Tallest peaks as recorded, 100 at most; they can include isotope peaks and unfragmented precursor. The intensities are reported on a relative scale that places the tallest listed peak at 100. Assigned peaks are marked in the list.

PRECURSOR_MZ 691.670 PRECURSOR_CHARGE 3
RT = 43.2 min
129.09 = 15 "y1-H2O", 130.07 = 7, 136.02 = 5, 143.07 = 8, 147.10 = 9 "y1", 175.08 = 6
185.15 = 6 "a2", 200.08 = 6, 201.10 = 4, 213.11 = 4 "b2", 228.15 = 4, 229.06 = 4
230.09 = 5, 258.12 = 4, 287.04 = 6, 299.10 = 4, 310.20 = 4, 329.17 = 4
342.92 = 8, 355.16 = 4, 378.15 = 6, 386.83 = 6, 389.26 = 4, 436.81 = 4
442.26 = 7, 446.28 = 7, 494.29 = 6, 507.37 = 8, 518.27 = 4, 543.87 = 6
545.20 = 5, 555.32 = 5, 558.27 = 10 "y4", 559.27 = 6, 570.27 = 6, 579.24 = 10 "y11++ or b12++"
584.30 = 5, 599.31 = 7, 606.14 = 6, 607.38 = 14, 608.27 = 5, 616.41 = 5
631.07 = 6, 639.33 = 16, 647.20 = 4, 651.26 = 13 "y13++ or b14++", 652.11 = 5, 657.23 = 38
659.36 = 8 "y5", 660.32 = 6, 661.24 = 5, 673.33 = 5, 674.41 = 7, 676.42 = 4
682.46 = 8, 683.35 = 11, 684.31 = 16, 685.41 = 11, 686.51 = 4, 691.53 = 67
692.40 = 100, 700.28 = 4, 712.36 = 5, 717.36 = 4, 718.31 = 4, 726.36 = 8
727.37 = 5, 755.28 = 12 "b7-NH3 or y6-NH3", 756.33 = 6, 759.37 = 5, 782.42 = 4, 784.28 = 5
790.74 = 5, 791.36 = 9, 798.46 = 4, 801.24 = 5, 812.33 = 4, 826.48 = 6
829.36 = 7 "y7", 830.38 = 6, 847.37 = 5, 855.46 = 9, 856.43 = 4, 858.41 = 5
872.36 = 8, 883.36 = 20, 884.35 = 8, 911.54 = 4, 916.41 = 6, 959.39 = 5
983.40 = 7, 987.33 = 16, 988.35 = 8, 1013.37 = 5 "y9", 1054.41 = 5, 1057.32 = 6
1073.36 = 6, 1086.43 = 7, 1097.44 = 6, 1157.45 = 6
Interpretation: IVQDGVC(cam)SGGSPSGLTPE(cam)QK 70% / something unlisted 30%
Precursor neutral mass: 2071.988 Da

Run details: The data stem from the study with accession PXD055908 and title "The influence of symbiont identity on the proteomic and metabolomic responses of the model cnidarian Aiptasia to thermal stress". Organism of origin: Exaiptasia diaphana. Experimental condition: material: host tissue fraction (symbionts removed). enzyme=trypsin. Measured on Orbitrap Fusion Lumos (HCD). Fragment m/z values are accurate only to about 0.5.